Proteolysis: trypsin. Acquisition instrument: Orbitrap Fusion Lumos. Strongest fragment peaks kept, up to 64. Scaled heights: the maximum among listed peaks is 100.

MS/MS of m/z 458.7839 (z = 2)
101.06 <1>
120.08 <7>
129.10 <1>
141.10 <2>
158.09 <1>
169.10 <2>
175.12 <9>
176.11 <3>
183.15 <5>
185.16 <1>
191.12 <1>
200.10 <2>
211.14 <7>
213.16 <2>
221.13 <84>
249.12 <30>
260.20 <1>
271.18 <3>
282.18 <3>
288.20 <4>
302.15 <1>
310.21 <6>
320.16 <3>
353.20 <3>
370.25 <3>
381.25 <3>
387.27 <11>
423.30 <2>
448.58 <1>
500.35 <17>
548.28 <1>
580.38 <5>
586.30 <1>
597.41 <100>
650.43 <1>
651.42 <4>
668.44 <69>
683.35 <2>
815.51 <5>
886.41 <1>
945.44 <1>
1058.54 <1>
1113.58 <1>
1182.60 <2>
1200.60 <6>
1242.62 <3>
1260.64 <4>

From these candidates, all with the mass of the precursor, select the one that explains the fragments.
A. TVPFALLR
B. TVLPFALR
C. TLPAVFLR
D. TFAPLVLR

Candidate D. Ion matches (b and y): 3 for A, 3 for B, 3 for C and 9 for D.

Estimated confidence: near certain, 99%
Fragment matches:
ion	m/z
imm. F	120.08
internal AP-CO	141.10
y_1-NH3	158.09
internal AP	169.10
y_1	175.12
internal PL-CO	183.15
internal LV-CO	185.16
internal PL	211.14
internal LV	213.16
a_2	221.13
b_2	249.12
y_2-NH3	271.18
internal APL	282.18
y_2	288.20
b_3-H2O	302.15
internal PLV	310.21
b_3	320.16
y_3-NH3	370.25
internal APLV	381.25
y_3	387.27
internal PLVL	423.30
y_4	500.35
y_5-NH3	580.38
y_5	597.41
y_6-NH3	651.42
y_6	668.44
y_7	815.51